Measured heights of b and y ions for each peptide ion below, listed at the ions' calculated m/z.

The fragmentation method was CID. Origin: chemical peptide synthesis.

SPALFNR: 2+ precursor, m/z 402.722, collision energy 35
175.119 58 y1
185.092 32 b2
256.129 39 b3
289.162 18 y2
310.679 9 y5++
359.206 70 y6++
369.213 48 b4
436.230 100 y3
516.282 8 b5
549.314 41 y4
620.352 58 y5
630.325 26 b6
717.404 2 y6

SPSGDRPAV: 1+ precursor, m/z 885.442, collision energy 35
272.124 4 b3
286.176 5 y3
329.146 2 b4
442.277 89 y4
444.173 7 b5
557.304 5 y5
600.274 100 b6
614.326 13 y6
701.358 31 y7
768.363 20 b8
798.410 3 y8

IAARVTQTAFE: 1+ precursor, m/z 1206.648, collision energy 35
412.267 10 b4
467.214 3 y4
511.335 4 b5
595.272 7 y5
612.383 10 b6
696.320 6 y6
740.441 11 b7
841.489 12 b8
912.526 25 b9
951.489 9 y8
1022.527 16 y9
1059.595 100 b10
1093.564 6 y10

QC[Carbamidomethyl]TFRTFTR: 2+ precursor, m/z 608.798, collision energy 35
175.119 22 y1
262.645 3 y4++
276.167 13 y2
289.096 10 b2
340.696 2 y5++
347.160 3 b5++
390.144 9 b3
414.230 20 y6++
423.235 34 y3
464.754 33 y7++
471.219 3 b7++
521.742 14 b8++
524.283 100 y4
537.213 25 b4
544.769 49 y8++
680.384 5 y5
693.314 20 b5
794.361 10 b6
827.452 6 y6
928.500 7 y7
941.430 11 b7
1042.477 71 b8
1088.531 5 y8